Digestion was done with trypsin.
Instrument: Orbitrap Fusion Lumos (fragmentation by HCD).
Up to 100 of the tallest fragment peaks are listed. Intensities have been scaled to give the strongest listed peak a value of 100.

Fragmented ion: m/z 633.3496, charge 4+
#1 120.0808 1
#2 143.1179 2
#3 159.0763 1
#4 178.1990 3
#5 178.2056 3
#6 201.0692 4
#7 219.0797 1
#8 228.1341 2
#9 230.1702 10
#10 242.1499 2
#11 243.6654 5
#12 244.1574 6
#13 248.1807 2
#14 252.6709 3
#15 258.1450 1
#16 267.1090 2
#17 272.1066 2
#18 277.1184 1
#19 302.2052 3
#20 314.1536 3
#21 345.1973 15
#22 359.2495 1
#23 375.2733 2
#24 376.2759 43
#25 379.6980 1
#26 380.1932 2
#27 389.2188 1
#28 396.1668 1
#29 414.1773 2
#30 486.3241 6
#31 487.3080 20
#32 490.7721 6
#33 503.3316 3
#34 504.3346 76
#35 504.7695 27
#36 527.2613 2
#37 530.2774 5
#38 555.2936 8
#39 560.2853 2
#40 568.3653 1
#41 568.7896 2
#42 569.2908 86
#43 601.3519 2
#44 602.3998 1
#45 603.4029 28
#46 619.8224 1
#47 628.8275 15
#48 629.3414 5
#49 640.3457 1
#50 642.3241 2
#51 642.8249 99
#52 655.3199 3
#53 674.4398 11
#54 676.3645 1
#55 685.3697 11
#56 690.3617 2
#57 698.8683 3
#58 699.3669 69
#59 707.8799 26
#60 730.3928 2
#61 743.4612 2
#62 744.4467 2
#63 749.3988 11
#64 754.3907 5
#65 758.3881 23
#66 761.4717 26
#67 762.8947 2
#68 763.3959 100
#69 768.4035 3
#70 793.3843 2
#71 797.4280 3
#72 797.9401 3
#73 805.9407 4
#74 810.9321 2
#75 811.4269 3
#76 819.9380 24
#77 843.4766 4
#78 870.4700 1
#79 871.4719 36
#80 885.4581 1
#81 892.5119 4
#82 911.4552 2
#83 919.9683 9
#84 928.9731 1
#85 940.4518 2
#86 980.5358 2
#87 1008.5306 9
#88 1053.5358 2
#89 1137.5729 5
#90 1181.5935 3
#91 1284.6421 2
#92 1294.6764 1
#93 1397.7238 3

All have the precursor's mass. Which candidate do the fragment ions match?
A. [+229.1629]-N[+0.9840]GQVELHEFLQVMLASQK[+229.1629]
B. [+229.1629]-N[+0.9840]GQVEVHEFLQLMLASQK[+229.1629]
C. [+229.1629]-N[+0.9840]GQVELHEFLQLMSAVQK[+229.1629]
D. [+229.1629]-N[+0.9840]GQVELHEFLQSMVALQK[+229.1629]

[+229.1629]-N[+0.9840]GQVELHEFLQLMSAVQK[+229.1629], labeled C.

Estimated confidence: secure, 99%
Assignments: {"imm. F": 120.0808, "internal SA": 159.0763, "internal MS-H2O": 201.0692, "internal MS": 219.0797, "internal QV": 228.1341, "cleaved tag": 230.1702, "internal LQ": 242.1499, "y2-NH3++": 244.1574, "y2++": 252.6709, "internal SAV": 258.1450, "internal HE": 267.1090, "internal EF": 277.1184, "y3++": 302.2052, "b1": 345.1973, "y1-NH3": 359.2495, "y1": 376.2759, "internal ELH": 380.1932, "internal FLQ": 389.2188, "internal HEF-H2O": 396.1668, "internal HEF": 414.1773, "y2-H2O": 486.3241, "y2-NH3": 487.3080, "y2": 504.3346, "b7++": 504.7695, "internal LHEF": 527.2613, "b3": 530.2774, "b8-H2O++": 560.2853, "b8++": 569.2908, "a4": 601.3519, "y3": 603.4029, "b4": 629.3414, "b9++": 642.8249, "y4": 674.4398, "b10-H2O++": 690.3617, "b10++": 699.3669, "a5": 730.3928, "y5-H2O": 743.4612, "y5-NH3": 744.4467, "b11-H2O++": 754.3907, "b5": 758.3881, "y5": 761.4717, "b11++": 763.3959, "b12-H2O++": 810.9321, "b12-NH3++": 811.4269, "b12++": 819.9380, "a6": 843.4766, "b6": 871.4719, "b13++": 885.4581, "y6": 892.5119, "b14-H2O++": 919.9683, "b14++": 928.9731, "a7": 980.5358, "b7": 1008.5306, "b8": 1137.5729, "b9": 1284.6421, "b10": 1397.7238}